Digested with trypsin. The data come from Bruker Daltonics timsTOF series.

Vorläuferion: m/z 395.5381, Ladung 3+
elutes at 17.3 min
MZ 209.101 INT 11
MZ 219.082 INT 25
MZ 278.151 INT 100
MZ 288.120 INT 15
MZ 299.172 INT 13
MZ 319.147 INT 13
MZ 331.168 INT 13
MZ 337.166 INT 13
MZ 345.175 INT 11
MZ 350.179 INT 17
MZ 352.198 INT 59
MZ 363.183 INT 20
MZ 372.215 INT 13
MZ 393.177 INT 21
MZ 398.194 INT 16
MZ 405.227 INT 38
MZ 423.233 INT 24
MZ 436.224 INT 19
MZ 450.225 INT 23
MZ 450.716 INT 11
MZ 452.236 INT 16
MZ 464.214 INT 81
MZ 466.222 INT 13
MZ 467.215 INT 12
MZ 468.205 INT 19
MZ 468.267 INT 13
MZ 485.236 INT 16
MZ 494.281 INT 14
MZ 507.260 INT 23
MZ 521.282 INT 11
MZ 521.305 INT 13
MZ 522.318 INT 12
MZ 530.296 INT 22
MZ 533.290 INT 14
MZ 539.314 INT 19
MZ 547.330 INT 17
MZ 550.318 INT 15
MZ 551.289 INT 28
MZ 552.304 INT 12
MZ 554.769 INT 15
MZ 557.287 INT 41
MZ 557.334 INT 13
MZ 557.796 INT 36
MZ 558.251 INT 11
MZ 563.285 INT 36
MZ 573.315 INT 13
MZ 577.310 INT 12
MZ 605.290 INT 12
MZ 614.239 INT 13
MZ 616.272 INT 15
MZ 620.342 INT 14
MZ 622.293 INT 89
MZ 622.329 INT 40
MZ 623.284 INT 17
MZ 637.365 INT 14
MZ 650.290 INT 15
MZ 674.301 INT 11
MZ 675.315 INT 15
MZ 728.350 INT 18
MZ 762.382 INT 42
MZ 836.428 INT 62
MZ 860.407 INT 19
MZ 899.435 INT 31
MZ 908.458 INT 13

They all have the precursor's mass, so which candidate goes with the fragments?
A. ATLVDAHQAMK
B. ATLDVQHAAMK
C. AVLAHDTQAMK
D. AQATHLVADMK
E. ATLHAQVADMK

E, that is, ATLHAQVADMK.

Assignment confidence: 0.99
Explained peaks:
ion	m/z
y2	278.151
y4	464.214
b7-H2O^2	352.198
y7	762.382
y10^2	557.287
b6	622.329
b4-H2O	405.227
y5	563.285
y8	899.435
b4	423.233
y8^2	450.225
y3	393.177
int(AQV)	299.172
y6-H2O^2	337.166